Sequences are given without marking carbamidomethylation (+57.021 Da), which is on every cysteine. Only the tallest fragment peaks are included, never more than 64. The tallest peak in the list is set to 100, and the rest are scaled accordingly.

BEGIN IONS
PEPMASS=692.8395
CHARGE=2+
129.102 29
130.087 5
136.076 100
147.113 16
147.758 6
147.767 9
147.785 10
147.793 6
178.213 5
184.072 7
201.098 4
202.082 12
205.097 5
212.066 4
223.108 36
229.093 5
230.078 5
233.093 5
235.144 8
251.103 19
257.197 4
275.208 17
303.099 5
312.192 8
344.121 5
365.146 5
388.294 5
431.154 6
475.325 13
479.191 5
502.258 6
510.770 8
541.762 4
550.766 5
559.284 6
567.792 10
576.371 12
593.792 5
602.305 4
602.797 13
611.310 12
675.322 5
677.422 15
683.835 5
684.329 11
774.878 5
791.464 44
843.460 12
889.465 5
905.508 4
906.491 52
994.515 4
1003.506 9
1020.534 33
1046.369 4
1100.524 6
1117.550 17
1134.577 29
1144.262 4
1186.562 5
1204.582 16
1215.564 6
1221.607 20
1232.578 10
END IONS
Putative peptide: YSNNN(deam)NTTSLKK
ID confidence: medium, 80%
Lower-ranked matches: YSNNNN(deam)TTSLKK (very low, 15%)
Too few site-determining ions to place the modification firmly.
Observed mass: 1383.664 Da
Interpreted peaks for the first candidate: y1 (147.113); y2 (275.208); y3 (388.294); y4 (475.325); y5 (576.371); y6 (677.422); y7 (791.464); y8 (906.491); y9 (1020.534); y9^2 (510.770); y10 (1134.577); y10^2 (567.792); y11 (1221.607); y11^2 (611.310); b2 (251.103); b3 (365.146); b4 (479.191); y1-H2O (129.102); y1-NH3 (130.087); y2-H2O (257.197); y8-NH3 (889.465); y9-NH3 (1003.506); y9-NH3^2 (502.258); y10-NH3 (1117.550); y10-NH3^2 (559.284); y11-NH3 (1204.582); y11-H2O^2 (602.305); y11-NH3^2 (602.797); b2-H2O (233.093); a2 (223.108); precursor-H2O^2 (683.835); precursor-NH3^2 (684.329); int. SN-H2O (184.072); int. NN-CO (201.098); int. SN (202.082); int. NN (229.093); int. NN(deam) (230.078); int. NNN(deam) (344.121); int. SNNN(deam) (431.154); Y immonium (136.076)

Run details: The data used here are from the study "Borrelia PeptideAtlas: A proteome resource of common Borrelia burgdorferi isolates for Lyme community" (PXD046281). The analysed material came from Borreliella burgdorferi. Experimental condition: run type: fraction series; strain: B31-5A4; extract: total proteome, high pH reversed-phase fractionation; fraction: fraction 10.